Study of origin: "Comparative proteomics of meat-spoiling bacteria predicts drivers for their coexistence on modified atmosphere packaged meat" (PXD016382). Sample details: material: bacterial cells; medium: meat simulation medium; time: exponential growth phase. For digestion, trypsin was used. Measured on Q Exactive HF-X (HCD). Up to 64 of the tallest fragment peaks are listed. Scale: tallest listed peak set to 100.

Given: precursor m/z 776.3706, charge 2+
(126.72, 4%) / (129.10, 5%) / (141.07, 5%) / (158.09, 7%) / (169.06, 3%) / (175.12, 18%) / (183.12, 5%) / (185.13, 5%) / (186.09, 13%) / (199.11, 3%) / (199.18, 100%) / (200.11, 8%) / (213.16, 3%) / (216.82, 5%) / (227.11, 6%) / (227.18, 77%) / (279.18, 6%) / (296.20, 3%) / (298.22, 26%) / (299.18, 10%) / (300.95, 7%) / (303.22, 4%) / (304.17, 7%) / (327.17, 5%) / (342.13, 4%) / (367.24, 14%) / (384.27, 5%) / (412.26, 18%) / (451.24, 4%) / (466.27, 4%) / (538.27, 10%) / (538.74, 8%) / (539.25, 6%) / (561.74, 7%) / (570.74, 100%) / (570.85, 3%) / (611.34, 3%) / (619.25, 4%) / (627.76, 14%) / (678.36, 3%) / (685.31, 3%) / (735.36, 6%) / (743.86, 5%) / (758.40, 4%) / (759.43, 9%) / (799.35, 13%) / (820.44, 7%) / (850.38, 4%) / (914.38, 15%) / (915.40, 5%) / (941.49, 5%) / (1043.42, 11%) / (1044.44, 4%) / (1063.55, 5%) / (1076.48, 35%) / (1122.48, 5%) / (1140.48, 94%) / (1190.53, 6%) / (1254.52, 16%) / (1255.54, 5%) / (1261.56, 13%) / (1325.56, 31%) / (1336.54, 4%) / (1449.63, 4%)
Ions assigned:
* 158.09 = y_1-17
* 175.12 = y_1
* 185.13 = int(IA)
* 186.09 = int(AN)
* 199.11 = int(PE-28)
* 199.18 = a_2
* 227.11 = int(PE)
* 227.18 = b_2
* 298.22 = b_3
* 299.18 = int(IAN)
* 304.17 = y_2
* 342.13 = int(PED)
* 384.27 = a_4
* 412.26 = b_4
* 451.24 = y_3
* 538.27 = y_4
* 538.74 = y_9-64^2+
* 561.74 = y_9-18^2+
* 570.74 = y_9^2+
* 619.25 = y_10-17^2+
* 627.76 = y_10^2+
* 685.31 = y_5
* 735.36 = y_6-64
* 799.35 = y_6
* 850.38 = y_7-64
* 914.38 = y_7
* 1043.42 = y_8
* 1076.48 = y_9-64
* 1140.48 = y_9
* 1190.53 = y_10-64
* 1254.52 = y_10
* 1261.56 = y_11-64
* 1325.56 = y_11
Peptide: LIANPEDNM[Oxidation]SFER
Estimated confidence: 0.99
Formula: C65H102N18O24S; Calculated mass: 1550.7035 Da; Error: +14.9 ppm; Backbone bonds with an ion: 11 of 12; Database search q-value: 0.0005; Neutral mass: 1550.727 Da; Order not fixed by the main ion series: none